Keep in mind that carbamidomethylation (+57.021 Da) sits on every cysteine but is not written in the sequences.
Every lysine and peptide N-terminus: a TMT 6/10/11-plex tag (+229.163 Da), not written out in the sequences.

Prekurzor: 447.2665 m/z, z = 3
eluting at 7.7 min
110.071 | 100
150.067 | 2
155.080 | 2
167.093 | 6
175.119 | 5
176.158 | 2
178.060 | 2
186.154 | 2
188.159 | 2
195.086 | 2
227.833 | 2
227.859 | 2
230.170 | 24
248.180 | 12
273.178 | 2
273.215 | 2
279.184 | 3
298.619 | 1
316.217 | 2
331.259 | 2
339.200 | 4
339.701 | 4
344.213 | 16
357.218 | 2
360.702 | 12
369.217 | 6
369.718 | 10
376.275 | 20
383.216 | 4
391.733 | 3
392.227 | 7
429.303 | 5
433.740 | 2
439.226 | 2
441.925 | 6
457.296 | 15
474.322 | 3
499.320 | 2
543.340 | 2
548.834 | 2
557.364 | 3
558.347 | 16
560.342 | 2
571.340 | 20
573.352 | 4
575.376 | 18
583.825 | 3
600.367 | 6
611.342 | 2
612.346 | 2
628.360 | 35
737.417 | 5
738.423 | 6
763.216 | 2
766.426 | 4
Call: NINGHQAK (high, 95%)
Modifications: only the fixed ones | Elemental formula: C52[13C]8H100N16[15N]2O16 | Calculated monoisotopic mass: 1338.7774 Da | Intensity explained: 69% | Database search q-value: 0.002 | Protein match: Metalloproteinase inhibitor 2 (TIMP2, P16035) | Protein positions: 182-189 | Precursor neutral mass: 1338.778 Da
Interpreted peaks: 110.071 immonium H, 628.360 b4, 230.170 intact tag, 571.340 b3, 376.275 y1, 575.376 y3, 344.213 b1, 558.347 y3-NH3, 457.296 b2, 167.093 int. GH-CO, 600.367 a4, 429.303 a2, 383.216 b5^2+, 557.364 y3-H2O, 195.086 int. GH, 543.340 a3, 316.217 a1, 433.740 y6-NH3^2+

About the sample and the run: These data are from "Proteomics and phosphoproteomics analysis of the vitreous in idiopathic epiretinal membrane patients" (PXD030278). Sample organism: Homo sapiens. Conditions of this sample: material: vitreous humor. For digestion, trypsin was used. Acquisition details: instrument Orbitrap Exploris 480, fragmentation HCD.